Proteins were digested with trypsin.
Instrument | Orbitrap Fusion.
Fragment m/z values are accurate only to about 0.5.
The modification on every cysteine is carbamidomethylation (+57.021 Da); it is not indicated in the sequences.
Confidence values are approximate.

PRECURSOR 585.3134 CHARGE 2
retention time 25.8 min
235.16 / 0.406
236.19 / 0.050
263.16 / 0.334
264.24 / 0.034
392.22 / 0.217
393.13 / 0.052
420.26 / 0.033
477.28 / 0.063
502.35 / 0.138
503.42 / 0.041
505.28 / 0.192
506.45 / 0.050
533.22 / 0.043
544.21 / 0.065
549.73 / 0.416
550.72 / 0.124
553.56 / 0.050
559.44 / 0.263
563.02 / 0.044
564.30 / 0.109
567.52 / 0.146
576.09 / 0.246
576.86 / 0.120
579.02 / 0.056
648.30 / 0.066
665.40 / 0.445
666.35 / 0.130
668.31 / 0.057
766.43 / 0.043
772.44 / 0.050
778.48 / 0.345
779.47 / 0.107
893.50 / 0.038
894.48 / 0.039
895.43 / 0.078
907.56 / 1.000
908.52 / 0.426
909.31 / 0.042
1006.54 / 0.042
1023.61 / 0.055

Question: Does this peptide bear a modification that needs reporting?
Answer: None.

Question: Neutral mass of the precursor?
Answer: Applying (m/z − 1.00728) × 2 yields 1168.612 Da.

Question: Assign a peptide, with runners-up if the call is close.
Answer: YVEIYNQLK [0.99]

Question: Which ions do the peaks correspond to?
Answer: 502.35 y4; 665.40 y5; 778.48 y6; 907.56 y7; 263.16 b2; 392.22 b3; 505.28 b4; 668.31 b5; 1023.61 b8; 648.30 y5-NH3; 893.50 b7-NH3; 235.16 a2; 477.28 a4; 393.13 b3 13C; 503.42 y4 13C; 506.45 b4 13C; 666.35 y5 13C; 779.47 y6 13C; 908.52 y7 13C

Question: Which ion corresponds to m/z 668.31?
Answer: mz=668.31; ion=b5; description=the first 5 residues (YVEIY), charge 1+

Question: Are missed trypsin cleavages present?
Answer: Missed cleavages: none.

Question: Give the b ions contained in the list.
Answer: b2, b3, b4, b5 and b8.